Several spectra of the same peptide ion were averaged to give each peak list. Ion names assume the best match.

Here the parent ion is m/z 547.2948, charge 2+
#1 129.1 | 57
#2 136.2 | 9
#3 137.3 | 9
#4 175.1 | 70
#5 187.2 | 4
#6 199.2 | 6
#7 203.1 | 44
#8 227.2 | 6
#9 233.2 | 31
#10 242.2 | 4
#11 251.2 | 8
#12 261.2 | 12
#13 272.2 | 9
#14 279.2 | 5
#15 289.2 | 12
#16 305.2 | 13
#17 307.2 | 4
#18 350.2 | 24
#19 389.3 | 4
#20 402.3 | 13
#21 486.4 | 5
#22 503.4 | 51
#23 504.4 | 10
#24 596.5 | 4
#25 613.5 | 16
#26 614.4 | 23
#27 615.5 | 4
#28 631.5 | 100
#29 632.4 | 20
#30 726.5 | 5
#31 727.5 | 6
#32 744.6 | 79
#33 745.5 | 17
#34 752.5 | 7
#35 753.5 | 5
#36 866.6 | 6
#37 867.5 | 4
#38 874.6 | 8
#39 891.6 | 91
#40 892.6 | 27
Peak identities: 289.2: y2 | 402.3: y3 | 503.4: y4 | 631.5: y5 | 744.6: y6 | 891.6: y7 | 203.1: b2 | 350.2: b3 | 272.2: y2-NH3 | 486.4: y4-NH3 | 613.5: y5-H2O | 614.4: y5-NH3 | 726.5: y6-H2O | 727.5: y6-NH3 | 874.6: y7-NH3 | 175.1: a2 or y1 | 504.4: y4 iso1 | 615.5: y5-NH3 iso1 | 632.4: y5 iso1 | 745.5: y6 iso1 | 892.6: y7 iso1
Peptide candidates:
1. AMFLQTLNR (confidence 99%)
Calculated monoisotopic mass: 1092.5750 Da
Share of listed intensity explained: 76%
Bonds covered: 6 of 8

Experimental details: Sample species: Zea mays. Ions fragmented via HCD. Low-resolution MS/MS; allow 0.5 m/z on fragment masses.